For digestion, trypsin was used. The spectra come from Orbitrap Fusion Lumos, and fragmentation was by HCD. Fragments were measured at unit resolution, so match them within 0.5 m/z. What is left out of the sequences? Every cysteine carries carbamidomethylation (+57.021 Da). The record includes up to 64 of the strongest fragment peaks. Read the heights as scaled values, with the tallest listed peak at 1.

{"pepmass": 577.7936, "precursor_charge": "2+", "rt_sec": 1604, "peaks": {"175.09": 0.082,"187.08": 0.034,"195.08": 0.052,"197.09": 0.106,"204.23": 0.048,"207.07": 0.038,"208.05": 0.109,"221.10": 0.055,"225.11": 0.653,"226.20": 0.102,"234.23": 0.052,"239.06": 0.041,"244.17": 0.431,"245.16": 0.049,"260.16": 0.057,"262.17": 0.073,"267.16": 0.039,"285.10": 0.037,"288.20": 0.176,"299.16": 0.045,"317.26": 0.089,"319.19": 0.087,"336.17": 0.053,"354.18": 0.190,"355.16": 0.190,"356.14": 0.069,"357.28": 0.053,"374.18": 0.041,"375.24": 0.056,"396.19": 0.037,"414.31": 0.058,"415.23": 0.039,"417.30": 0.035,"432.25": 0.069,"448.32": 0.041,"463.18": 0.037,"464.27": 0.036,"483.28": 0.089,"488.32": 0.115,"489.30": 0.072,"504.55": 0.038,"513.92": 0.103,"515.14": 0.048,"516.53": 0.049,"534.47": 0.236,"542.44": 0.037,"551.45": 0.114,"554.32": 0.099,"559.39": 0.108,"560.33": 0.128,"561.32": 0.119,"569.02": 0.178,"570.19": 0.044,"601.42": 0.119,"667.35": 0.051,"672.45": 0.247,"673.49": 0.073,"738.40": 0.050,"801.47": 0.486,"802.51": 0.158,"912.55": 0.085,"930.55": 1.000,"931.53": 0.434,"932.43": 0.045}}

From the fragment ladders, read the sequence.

Taking the precursor at m/z 577.7936 with its charge of 2+, we get a neutral mass of 1153.573 Da.

Reading the y ions from the C-terminus, with water plus a proton (19.018) as the start:
y1 175.09: +156.07 = R
y2 288.20: +113.11 = L/I
y3 417.30: +129.10 = E
y4 488.32: +71.02 = A
y5 601.42: +113.10 = L/I
y6 672.45: +71.03 = A
y7 801.47: +129.02 = E
y8 930.55: +129.08 = E
Delta (MH+ - last y): 224.03 = a gap, perhaps H + S

The b ions, taken from the N-terminus, build up from a proton (1.007):
b2 225.11: +224.10 = a gap, perhaps H + S
b3 354.18: +129.07 = E
b4 483.28: +129.10 = E
b5 554.32: +71.04 = A
b6 667.35: +113.03 = L/I
b7 738.40: +71.05 = A
How far from the last b ion to MH+ minus water? 398.17 = a gap that this step does not resolve

Sequence with mass gaps: <gap 224.10>EEALAELR. L = Leu or Ile.

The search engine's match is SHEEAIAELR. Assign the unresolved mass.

SH accounts for the 224.10 gap (calc. 224.091).
Peptide mass: 1153.573 Da (calculated).

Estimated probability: 0.99
Fragment assignments: 175.09 is y_1 +R; 288.20 is y_2 +L; 417.30 is y_3 +E; 488.32 is y_4 +A; 601.42 is y_5 +I; 672.45 is y_6 +A; 801.47 is y_7 +E; 930.55 is y_8 +E; 534.47 is y_9²⁺ +H; 225.11 is b_2 +SH; 354.18 is b_3 +E; 483.28 is b_4 +E; 554.32 is b_5 +A; 667.35 is b_6 +I; 738.40 is b_7 +A; 912.55 is y_8-H2O; 207.07 is b_2-H2O; 336.17 is b_3-H2O; 197.09 is a_2; 569.02 is parent-H2O²⁺; 673.49 is y_6 M+1; 802.51 is y_7 M+1; 931.53 is y_8 M+1